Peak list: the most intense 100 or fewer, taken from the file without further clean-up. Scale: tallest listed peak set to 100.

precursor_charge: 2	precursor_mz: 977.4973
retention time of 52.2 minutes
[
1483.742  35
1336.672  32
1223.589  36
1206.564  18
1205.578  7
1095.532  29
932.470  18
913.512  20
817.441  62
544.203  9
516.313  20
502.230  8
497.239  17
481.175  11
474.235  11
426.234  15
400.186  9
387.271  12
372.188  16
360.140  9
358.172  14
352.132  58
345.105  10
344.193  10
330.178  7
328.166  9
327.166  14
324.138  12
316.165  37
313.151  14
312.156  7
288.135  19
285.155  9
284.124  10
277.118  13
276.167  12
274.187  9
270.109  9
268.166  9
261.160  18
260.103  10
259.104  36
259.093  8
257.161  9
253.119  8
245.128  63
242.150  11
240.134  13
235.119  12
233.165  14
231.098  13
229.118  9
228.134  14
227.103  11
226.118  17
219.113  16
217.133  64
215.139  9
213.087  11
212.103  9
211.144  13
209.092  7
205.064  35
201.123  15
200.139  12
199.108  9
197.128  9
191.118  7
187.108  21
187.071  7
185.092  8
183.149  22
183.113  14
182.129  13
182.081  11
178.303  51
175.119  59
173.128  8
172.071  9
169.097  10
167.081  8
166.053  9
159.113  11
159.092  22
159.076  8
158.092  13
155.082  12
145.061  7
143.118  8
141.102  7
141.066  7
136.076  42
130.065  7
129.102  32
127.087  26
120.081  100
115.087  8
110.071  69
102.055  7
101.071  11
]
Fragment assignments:
ion	m/z
imm Q	101.071
imm E	102.055
imm F	120.081
imm Y	136.076
y1-17	158.092
a2	159.113
b2-18	169.097
y1	175.119
b2	187.108
b3-18	226.118
y2-17	257.161
int. SGN	259.104
y2	274.187
int. GNI	285.155
a4	330.178
b4	358.172
int. TEE	360.140
int. SGNI	372.188
y3	387.271
y4	516.313
y7	817.441
y8	932.470
y9	1095.532
y10-18	1205.578
y10-17	1206.564
y10	1223.589
y11	1336.672
y12	1483.742
What it could be:
- VSGNIFIQYDATEEIVR [almost certain, 99%]
Molecular formula: C87H136N22O29 | Theoretical neutral mass: 1952.9844 Da | Precursor mass error: -2.2 ppm | Backbone bonds with an ion: 12 of 16 | Source protein: Nidogen (O3P69_001683, A0AAW0V3S5) | Residues: 507-523 | Observed mass: 1952.980 Da | Order taken from the database: V1-S2, G3-N4, A11-E13

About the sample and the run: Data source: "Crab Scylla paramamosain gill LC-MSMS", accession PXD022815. Sample: Scylla paramamosain. For digestion, trypsin was used. Measured on Orbitrap Fusion Lumos (HCD).